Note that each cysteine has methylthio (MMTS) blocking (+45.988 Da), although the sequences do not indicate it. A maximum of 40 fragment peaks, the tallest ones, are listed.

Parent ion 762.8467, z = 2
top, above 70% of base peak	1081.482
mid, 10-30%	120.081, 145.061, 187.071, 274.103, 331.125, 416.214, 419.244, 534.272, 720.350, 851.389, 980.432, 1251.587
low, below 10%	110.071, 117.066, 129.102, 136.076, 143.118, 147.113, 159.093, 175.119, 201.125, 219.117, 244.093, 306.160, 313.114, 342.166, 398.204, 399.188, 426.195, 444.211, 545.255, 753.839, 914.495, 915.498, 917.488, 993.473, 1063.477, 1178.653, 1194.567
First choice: SGEGITEMWDIMR
Certainty: 99%
Elemental formula: C64H101N17O22S2
Share of listed intensity explained: 82%
Cleavages seen: 11 of 12
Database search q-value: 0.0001
Protein: Metabolism of cobalamin associated A (Mmaa, A0ABK0LT57)
Species: Rattus norvegicus
Measured neutral mass: 1523.679 Da
Residues the ladder does not order: S1-G2
Peaks accounted for: 175.119 y1; 306.160 y2; 419.244 y3; 534.272 y4; 720.350 y5; 851.389 y6; 426.195 y6^2+; 980.432 y7; 1081.482 y8; 1194.567 y9; 1251.587 y10; 145.061 b2; 274.103 b3; 331.125 b4; 444.211 b5; 545.255 b6; 1063.477 y8-H2O; 313.114 b4-H2O; 117.066 a2; 416.214 a5; 753.839 parent-H2O^2+; 187.071 int GE; 244.093 int GEG; 159.093 imm W

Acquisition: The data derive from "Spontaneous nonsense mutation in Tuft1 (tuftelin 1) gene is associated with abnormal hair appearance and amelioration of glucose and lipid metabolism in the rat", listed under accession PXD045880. The specimen is from Rattus norvegicus. Experimental condition: strain: BXH6 recombinant inbred; material: liver; genotype: Tuft1 nonsense mutant. The proteins were cleaved with trypsin. Instrument: Orbitrap Exploris 480; fragmentation: HCD.